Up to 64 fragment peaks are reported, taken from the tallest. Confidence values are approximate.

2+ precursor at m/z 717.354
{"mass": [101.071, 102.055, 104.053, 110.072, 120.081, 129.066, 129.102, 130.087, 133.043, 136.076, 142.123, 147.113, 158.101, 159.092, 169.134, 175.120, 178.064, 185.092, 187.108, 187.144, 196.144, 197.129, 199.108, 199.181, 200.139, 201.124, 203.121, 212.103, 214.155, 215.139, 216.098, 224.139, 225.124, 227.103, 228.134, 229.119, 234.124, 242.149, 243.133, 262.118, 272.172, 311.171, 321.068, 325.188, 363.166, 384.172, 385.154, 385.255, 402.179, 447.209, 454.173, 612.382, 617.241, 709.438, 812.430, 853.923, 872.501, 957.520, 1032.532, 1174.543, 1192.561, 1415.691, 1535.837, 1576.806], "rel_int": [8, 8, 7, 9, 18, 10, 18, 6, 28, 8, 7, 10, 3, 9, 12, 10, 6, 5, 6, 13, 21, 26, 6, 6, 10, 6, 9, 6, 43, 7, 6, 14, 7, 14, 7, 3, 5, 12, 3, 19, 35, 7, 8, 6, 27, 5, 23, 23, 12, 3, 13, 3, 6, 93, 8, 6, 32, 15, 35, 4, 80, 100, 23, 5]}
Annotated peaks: 175.12 is y1 +R; 272.17 is y2 +P; 385.26 is y3 +L; 612.38 is y5 +NI; 709.44 is y6 +P; 872.50 is y7 +Y; 1032.53 is y8 +C(+57.02); 1192.56 is y9 +C(+57.02); 242.15 is b2 +QI; 402.18 is b3 +C(+57.02); 224.14 is b2-H2O; 225.12 is b2-NH3; 384.17 is b3-H2O; 385.15 is b3-NH3; 101.07 is a1; 214.16 is a2; 200.14 is int(NI-CO); 212.10 is int(PN); 228.13 is int(NI); 321.07 is int(C(+57.02)C(+57.02)); 325.19 is int(PNI); 133.04 is C(cam) immonium; 136.08 is Y immonium
Matches:
#1 QIC(+57.02)C(+57.02)YPNILPR | 99%
Formula: C62H100N18O17S2
Theoretical neutral mass: 1432.6955 Da
Bonds covered: 8 of 10
Protein's organism: Nematostella vectensis
Observed mass: 1432.693 Da
Order not shown by the fragments: Q1-I2, N7-I8

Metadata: Species sampled: Nematostella vectensis. Digestion protease: trypsin. MS used: Q Exactive. Processing: isotope clusters collapsed and converted to charge 1; other peaks left as measured.